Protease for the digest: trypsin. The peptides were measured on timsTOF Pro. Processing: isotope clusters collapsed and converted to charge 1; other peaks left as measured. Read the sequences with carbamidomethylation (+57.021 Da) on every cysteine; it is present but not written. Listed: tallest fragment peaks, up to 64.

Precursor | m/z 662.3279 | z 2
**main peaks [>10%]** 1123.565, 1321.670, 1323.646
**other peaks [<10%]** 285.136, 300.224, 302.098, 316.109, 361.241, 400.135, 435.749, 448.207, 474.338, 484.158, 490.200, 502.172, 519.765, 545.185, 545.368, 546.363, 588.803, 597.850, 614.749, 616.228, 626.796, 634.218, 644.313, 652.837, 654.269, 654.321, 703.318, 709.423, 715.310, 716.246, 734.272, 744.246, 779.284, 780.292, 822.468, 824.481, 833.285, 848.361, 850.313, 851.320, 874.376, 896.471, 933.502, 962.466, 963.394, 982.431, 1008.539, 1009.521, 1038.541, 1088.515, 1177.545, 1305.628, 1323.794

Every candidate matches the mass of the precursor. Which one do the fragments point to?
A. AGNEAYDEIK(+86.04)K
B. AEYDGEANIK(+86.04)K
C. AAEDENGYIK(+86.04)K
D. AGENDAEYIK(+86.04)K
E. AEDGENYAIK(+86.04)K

AEDGENYAIK(+86.04)K, labeled E. Matching the b and y ions to the spectrum gives 6 for A, 7 for B, 6 for C, 6 for D and 14 for E.

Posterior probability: 0.85
Ions assigned: 1323.65 -> precursor, 1123.57 -> y9, 822.47 -> y6, 1177.55 -> b10, 361.24 -> y2, 1008.54 -> y8, 833.29 -> b8-17, 474.34 -> y3, 616.23 -> b6, 302.10 -> int. EDG, 316.11 -> b3, 963.39 -> b9, 502.17 -> b5, 779.28 -> b7, 626.80 -> y10^2, 545.37 -> y4, 933.50 -> y7-18, 484.16 -> b5-18, 851.32 -> b8 iso1, 850.31 -> b8